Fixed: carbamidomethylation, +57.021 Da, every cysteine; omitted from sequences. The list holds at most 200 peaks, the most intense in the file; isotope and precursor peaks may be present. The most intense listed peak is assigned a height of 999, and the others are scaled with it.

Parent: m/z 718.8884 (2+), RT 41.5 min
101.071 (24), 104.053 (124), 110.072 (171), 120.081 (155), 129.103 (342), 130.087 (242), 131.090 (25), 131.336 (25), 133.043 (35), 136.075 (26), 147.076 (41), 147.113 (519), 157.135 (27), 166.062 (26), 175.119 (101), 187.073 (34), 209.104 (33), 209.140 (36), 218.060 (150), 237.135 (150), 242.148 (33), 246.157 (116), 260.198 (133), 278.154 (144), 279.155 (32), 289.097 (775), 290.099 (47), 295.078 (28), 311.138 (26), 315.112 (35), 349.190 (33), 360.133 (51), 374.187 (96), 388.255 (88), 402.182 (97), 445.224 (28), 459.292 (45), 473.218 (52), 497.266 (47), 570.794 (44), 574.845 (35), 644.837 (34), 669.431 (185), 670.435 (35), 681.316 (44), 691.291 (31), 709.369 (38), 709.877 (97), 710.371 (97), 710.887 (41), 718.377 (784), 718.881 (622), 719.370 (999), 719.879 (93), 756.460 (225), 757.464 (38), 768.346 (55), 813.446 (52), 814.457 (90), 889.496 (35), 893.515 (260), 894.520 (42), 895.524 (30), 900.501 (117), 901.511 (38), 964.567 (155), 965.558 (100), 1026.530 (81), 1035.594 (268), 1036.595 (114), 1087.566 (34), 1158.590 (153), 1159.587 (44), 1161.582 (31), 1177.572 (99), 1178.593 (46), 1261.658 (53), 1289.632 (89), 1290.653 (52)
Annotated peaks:
y1 +K 147.113
y2 +I 260.198
y4 +GA 388.255
y5 +A 459.292
y7 +PI 669.431
y8 +S 756.460
y9 +H 893.515
y10 +A 964.567
y11 +A 1035.594
y12++ +I 574.845
b2 +CG 218.060
b3 +A 289.097
b4 +I 402.182
b5 +A 473.218
b7 +AH 681.316
b8 +S 768.346
b13 1177.572
b14 +I 1290.653
y1-H2O 129.103
y1-NH3 130.087
a1 133.043
a4 374.187
a5 445.224
p-H2O++ 709.877
p-NH3++ 710.371
internal AH 209.104
internal GAI 242.148
imm. H 110.072
y1-NH3 M+1 131.090
b3 M+1 290.099
y7 M+1 670.435
y8 M+1 757.464
y9 M+1 894.520
y9 M+2 895.524
y11 M+1 1036.595
Proposed sequence: CGAIAAHSPIAGAIK
Estimated confidence: confident, 99%
Alternatives: none in contention
Chemical formula: C62H105N19O18S
Theoretical neutral mass: 1435.7606 Da
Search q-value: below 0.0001
Organism: Paracoccus denitrificans
Precursor neutral mass: 1435.762 Da

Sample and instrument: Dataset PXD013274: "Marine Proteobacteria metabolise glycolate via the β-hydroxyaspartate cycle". The sample analysed here came from Paracoccus denitrificans PD1222. Sample conditions: strain: PD1222; material: cells; time: mid-exponential phase; extract: SDS lysate, tryptic peptides (SP3). Digestion enzyme: trypsin. Measured on Q Exactive.